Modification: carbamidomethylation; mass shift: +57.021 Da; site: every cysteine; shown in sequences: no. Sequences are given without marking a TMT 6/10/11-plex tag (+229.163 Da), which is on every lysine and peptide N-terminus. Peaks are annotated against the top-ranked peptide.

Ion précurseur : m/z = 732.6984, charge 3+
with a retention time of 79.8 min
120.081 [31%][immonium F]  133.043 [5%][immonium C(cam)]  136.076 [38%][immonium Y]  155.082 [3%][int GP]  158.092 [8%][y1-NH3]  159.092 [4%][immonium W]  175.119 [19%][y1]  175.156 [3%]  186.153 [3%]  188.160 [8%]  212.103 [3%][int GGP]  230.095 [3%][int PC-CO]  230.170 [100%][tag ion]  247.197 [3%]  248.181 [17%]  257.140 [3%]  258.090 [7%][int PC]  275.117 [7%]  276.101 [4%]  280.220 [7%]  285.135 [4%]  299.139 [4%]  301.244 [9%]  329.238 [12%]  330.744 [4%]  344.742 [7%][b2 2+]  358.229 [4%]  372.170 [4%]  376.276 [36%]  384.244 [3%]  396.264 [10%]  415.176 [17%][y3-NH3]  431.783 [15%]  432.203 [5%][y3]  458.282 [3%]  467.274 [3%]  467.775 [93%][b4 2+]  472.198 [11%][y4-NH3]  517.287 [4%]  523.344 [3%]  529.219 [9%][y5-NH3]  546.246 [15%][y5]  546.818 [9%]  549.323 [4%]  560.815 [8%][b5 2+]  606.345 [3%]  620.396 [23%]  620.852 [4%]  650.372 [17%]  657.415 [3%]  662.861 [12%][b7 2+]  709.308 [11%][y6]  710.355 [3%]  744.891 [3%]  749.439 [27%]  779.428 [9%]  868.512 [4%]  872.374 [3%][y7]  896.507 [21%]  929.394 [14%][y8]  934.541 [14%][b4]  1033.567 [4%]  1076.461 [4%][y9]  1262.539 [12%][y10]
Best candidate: KTMDWFGYYGGPCR, probability 99%
Elemental formula: C95[13C]8H148N22[15N]2O25S2 | Mass error: +1.6 ppm | Intensity explained: 60% | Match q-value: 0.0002 | Protein: 4-hydroxy-2-oxoglutarate aldolase, mitochondrial (Hoga1, Q9DCU9) | Measured neutral mass: 2195.073 Da | Stretches of unproven order: K1-T2, M3-D4, P12-C13

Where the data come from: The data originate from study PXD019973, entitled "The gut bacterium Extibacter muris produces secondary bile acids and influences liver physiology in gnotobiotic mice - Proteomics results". The sample under study is from Mus musculus. Protein digestion was performed with trypsin. Data acquired on Q Exactive HF.